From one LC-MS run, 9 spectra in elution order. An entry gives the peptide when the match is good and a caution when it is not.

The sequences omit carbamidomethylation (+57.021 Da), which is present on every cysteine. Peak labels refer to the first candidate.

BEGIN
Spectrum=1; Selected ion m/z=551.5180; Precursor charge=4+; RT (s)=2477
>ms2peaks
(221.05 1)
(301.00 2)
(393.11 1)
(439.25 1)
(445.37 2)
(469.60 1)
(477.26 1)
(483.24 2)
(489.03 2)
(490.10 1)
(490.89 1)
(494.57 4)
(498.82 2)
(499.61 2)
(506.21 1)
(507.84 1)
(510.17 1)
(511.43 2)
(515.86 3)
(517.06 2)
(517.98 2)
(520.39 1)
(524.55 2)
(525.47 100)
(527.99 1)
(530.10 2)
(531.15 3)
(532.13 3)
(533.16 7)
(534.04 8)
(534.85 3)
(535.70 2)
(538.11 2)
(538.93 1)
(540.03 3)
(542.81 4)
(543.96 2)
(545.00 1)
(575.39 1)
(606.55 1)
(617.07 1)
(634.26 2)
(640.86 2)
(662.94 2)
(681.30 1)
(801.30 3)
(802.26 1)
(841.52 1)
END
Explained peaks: none
Proposed sequence: no peptide assigned

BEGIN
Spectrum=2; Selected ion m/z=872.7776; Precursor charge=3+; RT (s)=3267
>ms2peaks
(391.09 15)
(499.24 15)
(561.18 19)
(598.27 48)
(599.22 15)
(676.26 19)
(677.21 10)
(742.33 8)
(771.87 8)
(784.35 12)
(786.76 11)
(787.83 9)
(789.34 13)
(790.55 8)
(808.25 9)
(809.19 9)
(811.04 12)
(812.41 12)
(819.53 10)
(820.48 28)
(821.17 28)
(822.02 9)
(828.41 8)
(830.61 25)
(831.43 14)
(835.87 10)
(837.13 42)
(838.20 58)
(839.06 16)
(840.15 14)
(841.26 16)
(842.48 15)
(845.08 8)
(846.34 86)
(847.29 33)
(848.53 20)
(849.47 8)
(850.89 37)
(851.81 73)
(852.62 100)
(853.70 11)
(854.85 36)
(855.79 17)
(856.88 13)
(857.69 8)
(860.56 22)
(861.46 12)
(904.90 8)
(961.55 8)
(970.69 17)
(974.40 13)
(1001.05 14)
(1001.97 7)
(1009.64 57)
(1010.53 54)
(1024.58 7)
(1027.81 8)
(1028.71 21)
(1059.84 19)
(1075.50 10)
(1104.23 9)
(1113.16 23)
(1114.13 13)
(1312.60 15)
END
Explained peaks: none
Proposed sequence: no reliable match

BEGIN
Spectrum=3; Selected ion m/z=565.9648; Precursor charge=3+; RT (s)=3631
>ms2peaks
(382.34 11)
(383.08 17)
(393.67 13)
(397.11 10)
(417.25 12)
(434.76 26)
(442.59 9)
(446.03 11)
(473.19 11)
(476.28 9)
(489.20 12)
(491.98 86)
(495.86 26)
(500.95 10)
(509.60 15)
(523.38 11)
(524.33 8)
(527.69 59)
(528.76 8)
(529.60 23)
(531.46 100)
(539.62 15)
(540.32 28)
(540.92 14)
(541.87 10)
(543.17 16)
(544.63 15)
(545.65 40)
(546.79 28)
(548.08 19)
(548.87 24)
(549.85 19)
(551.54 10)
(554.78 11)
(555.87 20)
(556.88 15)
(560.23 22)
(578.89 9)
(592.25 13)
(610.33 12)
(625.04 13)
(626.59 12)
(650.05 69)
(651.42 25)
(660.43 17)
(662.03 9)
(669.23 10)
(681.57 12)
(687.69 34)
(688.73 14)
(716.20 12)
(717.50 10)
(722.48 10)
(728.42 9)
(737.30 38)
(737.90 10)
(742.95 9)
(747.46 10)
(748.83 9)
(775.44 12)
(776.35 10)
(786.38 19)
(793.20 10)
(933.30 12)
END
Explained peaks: b8^2 = 393.67; y14^3 = 527.69; p-18^3 = 560.23; y5 = 650.05; y13^2 = 747.46; b14^2 = 775.44; b8 = 786.38; b9 = 933.30
Proposed sequence: DSSREPGGFLSFLRK - highly likely
Share of listed intensity explained: 18%
Bonds covered: 6 of 14
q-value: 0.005

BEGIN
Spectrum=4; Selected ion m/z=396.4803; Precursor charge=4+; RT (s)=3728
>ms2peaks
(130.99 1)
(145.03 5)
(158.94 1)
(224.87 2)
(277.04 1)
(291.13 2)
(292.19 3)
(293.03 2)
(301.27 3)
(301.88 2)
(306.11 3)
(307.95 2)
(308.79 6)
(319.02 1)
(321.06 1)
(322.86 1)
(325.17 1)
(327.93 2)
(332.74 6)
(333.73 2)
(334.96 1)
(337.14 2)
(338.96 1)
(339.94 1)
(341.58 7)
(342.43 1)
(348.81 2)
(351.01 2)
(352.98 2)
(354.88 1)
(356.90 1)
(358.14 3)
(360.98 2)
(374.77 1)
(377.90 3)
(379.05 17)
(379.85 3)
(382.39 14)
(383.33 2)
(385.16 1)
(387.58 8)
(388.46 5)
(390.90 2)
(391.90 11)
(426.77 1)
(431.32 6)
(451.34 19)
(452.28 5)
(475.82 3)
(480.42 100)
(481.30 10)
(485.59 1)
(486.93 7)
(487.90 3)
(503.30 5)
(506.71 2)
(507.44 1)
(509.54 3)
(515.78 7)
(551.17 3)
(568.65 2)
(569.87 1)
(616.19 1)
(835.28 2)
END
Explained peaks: none
Proposed sequence: none found

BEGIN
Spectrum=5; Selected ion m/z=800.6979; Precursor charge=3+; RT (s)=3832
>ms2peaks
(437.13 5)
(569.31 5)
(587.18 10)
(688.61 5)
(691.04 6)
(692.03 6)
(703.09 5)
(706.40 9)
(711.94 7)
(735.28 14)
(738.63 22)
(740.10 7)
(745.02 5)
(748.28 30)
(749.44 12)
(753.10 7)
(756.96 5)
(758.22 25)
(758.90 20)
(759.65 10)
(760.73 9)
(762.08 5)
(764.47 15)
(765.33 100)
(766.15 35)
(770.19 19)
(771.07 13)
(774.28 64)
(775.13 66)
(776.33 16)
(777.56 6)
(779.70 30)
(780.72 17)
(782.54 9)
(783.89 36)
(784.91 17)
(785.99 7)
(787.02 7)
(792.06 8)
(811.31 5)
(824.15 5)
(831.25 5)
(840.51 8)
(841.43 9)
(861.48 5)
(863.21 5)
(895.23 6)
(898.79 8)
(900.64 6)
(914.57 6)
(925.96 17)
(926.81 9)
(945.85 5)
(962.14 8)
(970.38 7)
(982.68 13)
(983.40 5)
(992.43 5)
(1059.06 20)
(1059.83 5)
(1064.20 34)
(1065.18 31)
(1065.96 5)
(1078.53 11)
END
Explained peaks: b3 = 437.13; y5 = 587.18; b13-18^2 = 841.43; y14^2 = 861.48; y15^2 = 925.96; y16^2 = 982.68; y17^2 = 1064.20
Proposed sequence: SWYIEDNINKFCENPDEVK - about even or SWYLEDNINKFCENPDEVK - less likely
The I/L forms fit the peaks equally well.

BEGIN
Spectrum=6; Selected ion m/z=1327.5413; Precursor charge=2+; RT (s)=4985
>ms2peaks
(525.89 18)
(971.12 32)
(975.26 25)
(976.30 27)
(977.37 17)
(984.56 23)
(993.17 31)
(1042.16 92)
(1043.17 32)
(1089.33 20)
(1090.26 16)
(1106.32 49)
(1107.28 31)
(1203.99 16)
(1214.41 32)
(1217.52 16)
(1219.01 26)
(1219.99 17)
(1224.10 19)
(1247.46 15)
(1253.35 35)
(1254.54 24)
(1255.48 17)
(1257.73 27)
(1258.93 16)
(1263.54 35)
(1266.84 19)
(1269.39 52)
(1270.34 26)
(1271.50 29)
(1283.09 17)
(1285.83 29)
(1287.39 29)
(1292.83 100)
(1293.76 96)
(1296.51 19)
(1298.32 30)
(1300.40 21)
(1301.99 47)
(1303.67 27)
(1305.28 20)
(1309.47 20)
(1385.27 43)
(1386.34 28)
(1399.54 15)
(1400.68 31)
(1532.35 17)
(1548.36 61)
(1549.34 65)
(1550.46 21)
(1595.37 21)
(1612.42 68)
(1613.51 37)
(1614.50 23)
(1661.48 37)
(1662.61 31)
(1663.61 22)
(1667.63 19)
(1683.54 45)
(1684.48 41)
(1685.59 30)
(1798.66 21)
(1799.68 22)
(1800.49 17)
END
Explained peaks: y4 = 525.89; y8 = 971.12; b9-18 = 975.26; b9-17 = 976.30; b9-17 isotope = 977.37; b9 = 993.17; y9 = 1042.16; y9 isotope = 1043.17; b10-17 = 1089.33; b10-17 isotope = 1090.26; b10 = 1106.32; b10 isotope = 1107.28; b11 = 1269.39; y12 = 1385.27; y12 isotope = 1386.34; y13 = 1548.36; y13 isotope = 1549.34; b14 = 1612.42; b14 isotope = 1613.51; y14 = 1661.48; y14 isotope = 1662.61; b15 = 1683.54; b15 isotope = 1684.48; b16 = 1798.66; b16 isotope = 1799.68
Proposed sequence: SYLVDNDGEIYDDIADGCIYDND - highly likely
Share of listed intensity explained: 47%
Bonds covered: 7 of 22
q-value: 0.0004

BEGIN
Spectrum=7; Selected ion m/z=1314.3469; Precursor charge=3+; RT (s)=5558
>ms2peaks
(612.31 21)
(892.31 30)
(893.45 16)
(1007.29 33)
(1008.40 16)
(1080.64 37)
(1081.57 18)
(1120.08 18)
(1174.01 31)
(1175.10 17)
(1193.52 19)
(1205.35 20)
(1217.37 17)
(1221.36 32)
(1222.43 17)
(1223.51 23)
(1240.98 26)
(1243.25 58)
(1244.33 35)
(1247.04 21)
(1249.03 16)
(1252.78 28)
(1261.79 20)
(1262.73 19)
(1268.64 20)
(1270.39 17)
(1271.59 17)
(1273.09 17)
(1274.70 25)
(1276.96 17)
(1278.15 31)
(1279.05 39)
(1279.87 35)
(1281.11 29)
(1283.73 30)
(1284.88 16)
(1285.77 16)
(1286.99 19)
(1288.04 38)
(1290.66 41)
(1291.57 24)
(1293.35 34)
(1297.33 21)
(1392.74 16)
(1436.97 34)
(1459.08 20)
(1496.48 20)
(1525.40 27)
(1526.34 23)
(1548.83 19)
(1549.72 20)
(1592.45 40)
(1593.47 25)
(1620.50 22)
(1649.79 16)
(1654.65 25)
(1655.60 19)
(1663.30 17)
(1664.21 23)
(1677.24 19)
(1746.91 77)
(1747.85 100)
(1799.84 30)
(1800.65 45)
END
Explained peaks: y8 = 892.31; y8 isotope = 893.45; y9 = 1007.29; y9 isotope = 1008.40; y21^2 = 1174.01; y11 = 1221.36; y11 isotope = 1222.43; b23^2 = 1223.51; y23^2 = 1278.15; y13 = 1496.48; b28^2 = 1525.40; y28^2 = 1548.83; y29^2 = 1592.45; y32^2 = 1746.91; b33^2 = 1799.84
Proposed sequence: STFLPVLSSVQNLAHPPEVVLTDFQTLDGSQYNPVK - highly likely
Share of listed intensity explained: 26%
Bonds covered: 10 of 35
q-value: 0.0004

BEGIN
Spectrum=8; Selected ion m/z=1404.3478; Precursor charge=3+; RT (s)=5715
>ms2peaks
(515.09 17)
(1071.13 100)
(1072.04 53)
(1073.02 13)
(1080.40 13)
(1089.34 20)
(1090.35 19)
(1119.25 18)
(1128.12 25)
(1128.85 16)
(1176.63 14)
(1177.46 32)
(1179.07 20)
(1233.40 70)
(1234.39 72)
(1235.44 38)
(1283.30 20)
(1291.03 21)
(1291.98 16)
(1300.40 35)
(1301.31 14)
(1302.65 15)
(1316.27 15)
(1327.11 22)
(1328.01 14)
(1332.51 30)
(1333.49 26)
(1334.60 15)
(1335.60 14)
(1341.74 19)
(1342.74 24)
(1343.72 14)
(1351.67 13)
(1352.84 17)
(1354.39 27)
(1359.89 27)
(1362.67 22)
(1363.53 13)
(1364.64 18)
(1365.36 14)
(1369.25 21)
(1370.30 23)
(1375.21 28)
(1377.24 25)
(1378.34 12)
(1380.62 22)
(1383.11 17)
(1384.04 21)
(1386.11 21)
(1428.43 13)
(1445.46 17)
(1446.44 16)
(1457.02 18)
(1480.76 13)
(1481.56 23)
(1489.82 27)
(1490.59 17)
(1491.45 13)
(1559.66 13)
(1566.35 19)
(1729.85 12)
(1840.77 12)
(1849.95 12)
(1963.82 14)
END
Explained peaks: y4 = 515.09; y19^2 = 1071.13; b10 = 1080.40; y9 = 1089.34; y20^2 = 1128.12; b22^2 = 1177.46; y21^2 = 1179.07; y11 = 1233.40; b23^2 = 1234.39; b12 = 1300.40; b12 isotope = 1301.31; b24^2 = 1327.11; y12 = 1332.51; y12 isotope = 1333.49; b25^2 = 1384.04; y13 = 1445.46; y13 isotope = 1446.44; b27-18^2 = 1480.76; b27^2 = 1489.82; y28^2 = 1566.35; y16-18 = 1840.77
Proposed sequence: IFSGPSSEQFGYSVQQLTNPQGNWLLVGSPWSGFPENR - highly likely
Share of listed intensity explained: 43%
Bonds covered: 13 of 37
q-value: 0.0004

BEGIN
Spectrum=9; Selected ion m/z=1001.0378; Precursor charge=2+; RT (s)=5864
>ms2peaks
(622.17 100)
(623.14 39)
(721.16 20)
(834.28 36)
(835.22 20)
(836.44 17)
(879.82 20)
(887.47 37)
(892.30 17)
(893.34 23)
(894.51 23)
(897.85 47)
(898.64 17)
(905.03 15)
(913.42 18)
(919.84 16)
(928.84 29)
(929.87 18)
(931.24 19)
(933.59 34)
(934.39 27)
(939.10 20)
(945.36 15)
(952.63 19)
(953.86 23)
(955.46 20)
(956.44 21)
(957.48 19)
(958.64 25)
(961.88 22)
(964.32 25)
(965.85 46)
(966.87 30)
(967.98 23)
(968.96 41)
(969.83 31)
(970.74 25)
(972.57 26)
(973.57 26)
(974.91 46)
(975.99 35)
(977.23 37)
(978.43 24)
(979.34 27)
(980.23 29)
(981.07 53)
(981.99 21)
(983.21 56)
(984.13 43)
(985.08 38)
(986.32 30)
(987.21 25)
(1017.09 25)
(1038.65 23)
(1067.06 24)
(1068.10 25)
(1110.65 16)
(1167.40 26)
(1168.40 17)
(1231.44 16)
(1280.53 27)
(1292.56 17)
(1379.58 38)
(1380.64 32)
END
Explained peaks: y5 = 622.17; y5 isotope = 623.14; y6 = 721.16; y7 = 834.28; y7 isotope = 835.22; b9 = 955.46; y17^2 = 965.85; b11 = 1167.40; b11 isotope = 1168.40; y11 = 1231.44; b12 = 1280.53; b13 = 1379.58; b13 isotope = 1380.64
Proposed sequence: AEVEDLLQGLVLVSLCSR - highly likely
Share of listed intensity explained: 24%
Bonds covered: 6 of 17
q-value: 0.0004

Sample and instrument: The protein sample was treated with trypsin for digestion. The fragments were produced by CID. Fragment tolerance: 0.5 m/z.